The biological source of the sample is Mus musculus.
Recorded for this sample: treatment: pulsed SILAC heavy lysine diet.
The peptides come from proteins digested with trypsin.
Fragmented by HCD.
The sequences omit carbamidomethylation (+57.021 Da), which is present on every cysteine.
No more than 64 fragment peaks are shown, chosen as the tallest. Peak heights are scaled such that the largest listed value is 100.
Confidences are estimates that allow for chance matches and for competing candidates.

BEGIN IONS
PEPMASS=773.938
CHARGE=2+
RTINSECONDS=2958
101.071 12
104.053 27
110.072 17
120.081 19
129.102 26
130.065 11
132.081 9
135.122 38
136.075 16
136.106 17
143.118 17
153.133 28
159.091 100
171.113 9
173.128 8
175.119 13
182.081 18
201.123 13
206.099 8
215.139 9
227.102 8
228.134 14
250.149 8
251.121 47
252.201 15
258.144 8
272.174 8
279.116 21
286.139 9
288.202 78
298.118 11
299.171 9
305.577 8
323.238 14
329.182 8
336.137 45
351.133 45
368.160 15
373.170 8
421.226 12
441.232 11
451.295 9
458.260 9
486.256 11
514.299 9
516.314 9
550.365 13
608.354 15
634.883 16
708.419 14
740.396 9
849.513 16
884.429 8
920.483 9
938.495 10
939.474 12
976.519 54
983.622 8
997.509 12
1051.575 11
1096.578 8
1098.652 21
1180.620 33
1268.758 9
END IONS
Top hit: MFGIDK[Label:13C(6)]DAIVQAVK[Label:13C(6)] (confidence 0.99)
Modifications: a heavy SILAC label on K6 and a heavy SILAC label on K14
Explained intensity: 38%
Bond coverage: 12 of 13
Source protein: Transketolase (Tkt, P40142)
Location: 604-617
Precursor neutral mass: 1545.861 Da
Order taken from the database: D7-A8
Assignments: 153.133 y1 +K[Label:13C(6)], 252.201 y2 +V, 323.238 y3 +A, 451.295 y4 +Q, 550.365 y5 +V, 849.513 y8 +DAI, 983.622 y9 +K[Label:13C(6)], 1098.652 y10 +D, 1268.758 y12 +GI, 634.883 y12²⁺, 708.419 y13²⁺ +F, 279.116 b2 +MF, 336.137 b3 +G, 884.429 b8, 997.509 b9 +I, 1096.578 b10 +V, 135.122 y1-H2O, 136.106 y1-NH3, 251.121 a2, 286.139 GID internal, 299.171 VQA internal, 101.071 Imm-Q, 104.053 Imm-M, 120.081 Imm-F